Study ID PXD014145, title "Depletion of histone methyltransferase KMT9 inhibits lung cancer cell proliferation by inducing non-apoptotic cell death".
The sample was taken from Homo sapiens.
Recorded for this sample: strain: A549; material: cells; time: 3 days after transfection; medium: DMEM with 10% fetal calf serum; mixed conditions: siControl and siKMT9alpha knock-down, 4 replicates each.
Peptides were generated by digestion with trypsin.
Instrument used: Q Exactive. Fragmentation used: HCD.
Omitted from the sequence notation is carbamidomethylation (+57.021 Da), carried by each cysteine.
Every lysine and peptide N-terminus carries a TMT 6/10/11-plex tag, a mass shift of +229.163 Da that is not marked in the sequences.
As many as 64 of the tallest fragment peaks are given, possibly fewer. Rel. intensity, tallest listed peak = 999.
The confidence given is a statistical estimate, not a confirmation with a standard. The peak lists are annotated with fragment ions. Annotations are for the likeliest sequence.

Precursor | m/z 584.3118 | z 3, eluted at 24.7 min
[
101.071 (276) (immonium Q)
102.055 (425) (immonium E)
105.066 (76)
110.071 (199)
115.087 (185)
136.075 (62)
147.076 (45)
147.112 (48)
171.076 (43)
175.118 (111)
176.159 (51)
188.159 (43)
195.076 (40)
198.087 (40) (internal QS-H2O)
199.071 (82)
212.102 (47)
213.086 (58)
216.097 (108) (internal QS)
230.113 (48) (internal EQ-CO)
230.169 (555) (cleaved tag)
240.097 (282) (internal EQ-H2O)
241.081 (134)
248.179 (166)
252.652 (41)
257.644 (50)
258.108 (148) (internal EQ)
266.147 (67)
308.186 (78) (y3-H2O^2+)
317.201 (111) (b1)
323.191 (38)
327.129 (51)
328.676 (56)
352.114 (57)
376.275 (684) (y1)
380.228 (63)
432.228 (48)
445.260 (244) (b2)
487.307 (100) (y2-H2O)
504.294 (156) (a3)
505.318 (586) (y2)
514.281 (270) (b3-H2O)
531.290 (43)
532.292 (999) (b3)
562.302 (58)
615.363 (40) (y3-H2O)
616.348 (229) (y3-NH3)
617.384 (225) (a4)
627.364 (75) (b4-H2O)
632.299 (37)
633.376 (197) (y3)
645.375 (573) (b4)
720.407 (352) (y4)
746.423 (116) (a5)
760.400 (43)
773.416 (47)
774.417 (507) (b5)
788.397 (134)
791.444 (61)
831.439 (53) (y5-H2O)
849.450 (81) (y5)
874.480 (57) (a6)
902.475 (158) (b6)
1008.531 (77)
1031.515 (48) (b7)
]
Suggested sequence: SQSIEQESQEK
Match probability: 0.99
Could also be: none
PTMs: only the fixed ones
Formula: C67[13C]8H125N17[15N]2O28
Calculated mass: 1749.9151 Da
Matched intensity: 77%
Cleavages seen: 10 of 10
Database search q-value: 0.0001